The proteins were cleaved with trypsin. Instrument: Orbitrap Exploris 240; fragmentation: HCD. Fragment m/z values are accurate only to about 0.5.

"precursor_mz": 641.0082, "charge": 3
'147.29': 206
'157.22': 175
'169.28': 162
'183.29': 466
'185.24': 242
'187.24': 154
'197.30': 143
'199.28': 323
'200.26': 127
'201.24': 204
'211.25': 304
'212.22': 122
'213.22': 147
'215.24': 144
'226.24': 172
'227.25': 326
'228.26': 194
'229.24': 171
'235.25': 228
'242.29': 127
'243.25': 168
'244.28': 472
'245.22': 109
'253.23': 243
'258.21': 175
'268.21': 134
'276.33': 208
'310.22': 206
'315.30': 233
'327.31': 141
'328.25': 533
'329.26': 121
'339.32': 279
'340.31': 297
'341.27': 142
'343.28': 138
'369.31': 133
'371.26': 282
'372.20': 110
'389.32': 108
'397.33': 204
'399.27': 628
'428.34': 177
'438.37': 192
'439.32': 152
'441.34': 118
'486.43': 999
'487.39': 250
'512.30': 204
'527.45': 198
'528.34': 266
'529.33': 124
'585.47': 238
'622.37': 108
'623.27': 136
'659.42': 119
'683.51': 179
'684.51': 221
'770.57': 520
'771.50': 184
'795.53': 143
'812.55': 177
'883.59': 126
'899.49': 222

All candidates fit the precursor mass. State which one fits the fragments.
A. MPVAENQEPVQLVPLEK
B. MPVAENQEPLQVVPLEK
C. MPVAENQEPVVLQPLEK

B, MPVAENQEPLQVVPLEK. Totals of matched b and y ions: 13 for A, 15 for B and 12 for C.

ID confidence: 99%
Annotated peaks:
ion	m/z
y1+	147.29
y2+	276.33
y3+	389.32
y4+	486.43
y5+	585.47
y6+	684.51
y7+	812.55
b3+	328.25
b4+	399.27
b5+	528.34
b7+	770.57
b8+	899.49
y2-H2O+	258.21
y7-NH3+	795.53
b2-H2O+	211.25
b3-H2O+	310.22
a2+	201.24
a4+ or y3-H2O+	371.26
y4+ iso1	487.39
b5+ iso1	529.33
b7+ iso1	771.50